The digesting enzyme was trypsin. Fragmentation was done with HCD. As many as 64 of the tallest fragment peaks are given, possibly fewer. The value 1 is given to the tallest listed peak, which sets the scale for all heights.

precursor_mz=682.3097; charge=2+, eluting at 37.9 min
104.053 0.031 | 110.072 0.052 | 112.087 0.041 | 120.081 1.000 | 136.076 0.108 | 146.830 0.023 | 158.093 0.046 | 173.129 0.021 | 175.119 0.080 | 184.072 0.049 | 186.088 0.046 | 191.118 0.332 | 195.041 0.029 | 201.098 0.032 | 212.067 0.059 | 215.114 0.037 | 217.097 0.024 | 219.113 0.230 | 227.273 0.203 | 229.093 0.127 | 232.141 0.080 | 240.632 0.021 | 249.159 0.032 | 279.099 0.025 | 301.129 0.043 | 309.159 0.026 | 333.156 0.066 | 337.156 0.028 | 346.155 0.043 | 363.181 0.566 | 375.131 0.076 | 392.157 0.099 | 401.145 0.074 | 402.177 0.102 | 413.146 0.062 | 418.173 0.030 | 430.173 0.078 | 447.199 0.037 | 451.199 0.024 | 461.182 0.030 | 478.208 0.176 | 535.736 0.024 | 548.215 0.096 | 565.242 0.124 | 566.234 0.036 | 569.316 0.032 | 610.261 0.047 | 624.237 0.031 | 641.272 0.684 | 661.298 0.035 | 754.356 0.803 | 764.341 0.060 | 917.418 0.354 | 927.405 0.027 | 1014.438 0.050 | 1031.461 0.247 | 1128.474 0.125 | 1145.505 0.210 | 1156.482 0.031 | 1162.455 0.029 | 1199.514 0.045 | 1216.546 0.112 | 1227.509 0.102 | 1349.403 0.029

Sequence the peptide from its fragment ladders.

A precursor at m/z 682.3097 with charge 2+ means a neutral mass of 1362.605 Da.

From a start of water plus a proton (19.018), the y ions read from the C-terminal end:
y1 175.119: +156.101 = R
y2 232.141: +57.022 = G
y3 363.181: +131.040 = M
y4 478.208: +115.027 = D
y5 641.272: +163.064 = Y
y6 754.356: +113.084 = L/I
y7 917.418: +163.062 = Y
y8 1031.461: +114.043 = N
y9 1145.505: +114.044 = N
y10 1216.546: +71.041 = A
Subtract the last y ion from the whole peptide (MH+): 147.07 = F

b series read N-terminus first; origin at a proton (1.007):
b2 219.113: +218.106 = a gap that may be A + F (this step gives no order)
b3 333.156: +114.043 = N
b4 447.199: +114.043 = N
b5 610.261: +163.062 = Y

The matched peptide reads FANNYIYDMGR and has a calculated mass of 1362.603 Da. The masses do not tell L from I, so that choice is not read from the ladders.

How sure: 0.99
Ions assigned: [(104.053, "imm M"), (112.087, "imm R-NH3"), (120.081, "imm F"), (136.076, "imm Y"), (158.093, "y(1)-NH3"), (175.119, "y(1)"), (186.088, "internal-AN"), (191.118, "a(2)"), (201.098, "internal-NN-CO"), (215.114, "y(2)-NH3"), (219.113, "b(2)"), (229.093, "internal-NN"), (232.141, "y(2)"), (279.099, "internal-YD"), (333.156, "b(3)"), (346.155, "y(3)-NH3"), (363.181, "y(3)"), (392.157, "internal-NNY"), (430.173, "b(4)-NH3"), (447.199, "b(4)"), (461.182, "y(4)-NH3"), (478.208, "y(4)"), (610.261, "b(5)"), (641.272, "y(5)"), (754.356, "y(6)"), (917.418, "y(7)"), (1014.438, "y(8)-NH3"), (1031.461, "y(8)"), (1128.474, "y(9)-NH3"), (1145.505, "y(9)"), (1199.514, "y(10)-NH3"), (1216.546, "y(10)")]